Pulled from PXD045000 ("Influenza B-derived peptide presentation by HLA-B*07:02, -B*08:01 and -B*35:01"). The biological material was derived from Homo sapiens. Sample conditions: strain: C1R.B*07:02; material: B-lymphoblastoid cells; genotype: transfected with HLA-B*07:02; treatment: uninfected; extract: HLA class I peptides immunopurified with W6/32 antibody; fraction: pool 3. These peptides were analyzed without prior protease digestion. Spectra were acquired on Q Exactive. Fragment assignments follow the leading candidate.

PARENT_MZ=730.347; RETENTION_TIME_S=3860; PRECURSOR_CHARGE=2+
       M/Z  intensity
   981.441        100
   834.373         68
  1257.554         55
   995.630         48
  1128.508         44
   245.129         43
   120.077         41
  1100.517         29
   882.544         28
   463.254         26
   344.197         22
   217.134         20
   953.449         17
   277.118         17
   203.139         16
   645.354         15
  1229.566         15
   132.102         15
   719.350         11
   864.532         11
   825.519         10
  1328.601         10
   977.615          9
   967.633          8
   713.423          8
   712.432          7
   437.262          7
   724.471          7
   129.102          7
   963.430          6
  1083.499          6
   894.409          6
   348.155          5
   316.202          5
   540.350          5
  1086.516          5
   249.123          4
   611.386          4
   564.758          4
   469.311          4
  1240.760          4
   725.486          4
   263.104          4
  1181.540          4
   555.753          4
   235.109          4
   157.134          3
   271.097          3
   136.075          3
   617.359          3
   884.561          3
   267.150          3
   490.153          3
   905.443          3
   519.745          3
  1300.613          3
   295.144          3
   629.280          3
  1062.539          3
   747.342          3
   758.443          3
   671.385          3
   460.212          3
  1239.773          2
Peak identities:
y_1 132.102
y_2 203.139
b_6 719.350
b_7 834.373
b_8 981.441
b_9 1128.508
b_9^2+ 564.758
b_10 1257.554
b_10^2+ 629.280
b_11 1328.601
b_8-H2O 963.430
b_9-H2O^2+ 555.753
a_8 953.449
a_9 1100.517
a_10 1229.566
internal-DF-CO 235.109
internal-FE-CO 249.123
internal-DF 263.104
internal-FF-CO 267.150
internal-FE 277.118
internal-FF 295.144
internal-FEA 348.155
internal-PRSYQD 747.342
Y immonium 136.075
Peptide call: SPRSYQDFFEAI (firm)
Monoisotopic mass: 1458.6779 Da | Intensity explained: 53% | Source protein: Cyclic AMP-dependent transcription factor ATF-6 alpha (ATF6, P18850) | Protein's organism: Homo sapiens | Measured neutral mass: 1458.679 Da | Stretches of unproven order: S1-Q6